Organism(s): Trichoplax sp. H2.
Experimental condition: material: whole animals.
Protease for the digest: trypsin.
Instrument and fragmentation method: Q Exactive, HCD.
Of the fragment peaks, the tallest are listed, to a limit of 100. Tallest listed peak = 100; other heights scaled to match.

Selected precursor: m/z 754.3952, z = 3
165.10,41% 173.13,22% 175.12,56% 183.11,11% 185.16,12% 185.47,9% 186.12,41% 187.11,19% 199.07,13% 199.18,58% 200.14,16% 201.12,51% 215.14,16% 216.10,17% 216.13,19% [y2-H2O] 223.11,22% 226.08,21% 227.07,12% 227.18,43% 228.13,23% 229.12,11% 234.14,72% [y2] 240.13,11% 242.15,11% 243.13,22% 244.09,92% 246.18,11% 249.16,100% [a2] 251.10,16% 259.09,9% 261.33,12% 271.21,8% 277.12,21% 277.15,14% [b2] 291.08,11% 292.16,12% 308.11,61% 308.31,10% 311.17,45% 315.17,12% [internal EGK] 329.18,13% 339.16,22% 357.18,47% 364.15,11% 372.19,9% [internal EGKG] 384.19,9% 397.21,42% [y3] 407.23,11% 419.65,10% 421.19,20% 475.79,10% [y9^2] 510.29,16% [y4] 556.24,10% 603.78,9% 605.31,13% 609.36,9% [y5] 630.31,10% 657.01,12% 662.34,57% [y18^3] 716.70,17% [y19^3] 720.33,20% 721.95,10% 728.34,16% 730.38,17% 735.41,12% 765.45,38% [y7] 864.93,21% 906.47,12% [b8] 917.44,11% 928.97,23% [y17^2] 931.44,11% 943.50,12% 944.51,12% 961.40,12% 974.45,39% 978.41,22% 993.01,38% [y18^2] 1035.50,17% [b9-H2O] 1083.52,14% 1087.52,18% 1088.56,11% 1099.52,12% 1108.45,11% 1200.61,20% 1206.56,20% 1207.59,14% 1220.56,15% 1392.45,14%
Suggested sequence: LYKEDGSLFEEGKGVVLYSK
Probability: 0.90
Not ruled out: none found
Chemical formula: C104H161N23O33; Calculated mass: 2260.1627 Da; Matched intensity: 26%; Protein match: SnoaL-like domain-containing protein (TRIADDRAFT_63888, B3RW03); Measured neutral mass: 2260.164 Da; Stretches of unproven order: E4-L8, F9-E11, G12-K13, G14-V15, S19-K20